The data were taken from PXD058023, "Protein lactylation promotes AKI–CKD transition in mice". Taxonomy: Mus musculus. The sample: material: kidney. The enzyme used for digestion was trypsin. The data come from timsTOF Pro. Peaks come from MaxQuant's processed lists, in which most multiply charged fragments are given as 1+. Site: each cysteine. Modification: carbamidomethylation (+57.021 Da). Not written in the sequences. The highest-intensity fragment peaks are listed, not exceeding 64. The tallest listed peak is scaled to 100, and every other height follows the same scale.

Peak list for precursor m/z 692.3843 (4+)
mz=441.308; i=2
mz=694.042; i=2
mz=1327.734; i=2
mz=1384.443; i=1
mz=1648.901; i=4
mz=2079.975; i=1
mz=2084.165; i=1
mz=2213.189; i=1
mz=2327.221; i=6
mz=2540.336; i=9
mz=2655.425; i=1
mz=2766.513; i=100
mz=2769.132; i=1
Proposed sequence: ILK(hib)DQDTLSQHGIHDGLTVHLVIK (35%)
Assigned peaks:
* 2540.336 = y22
* 441.308 = b3 +ILK(hib)
* 1648.901 = y15-H2O
* 2766.513 = prec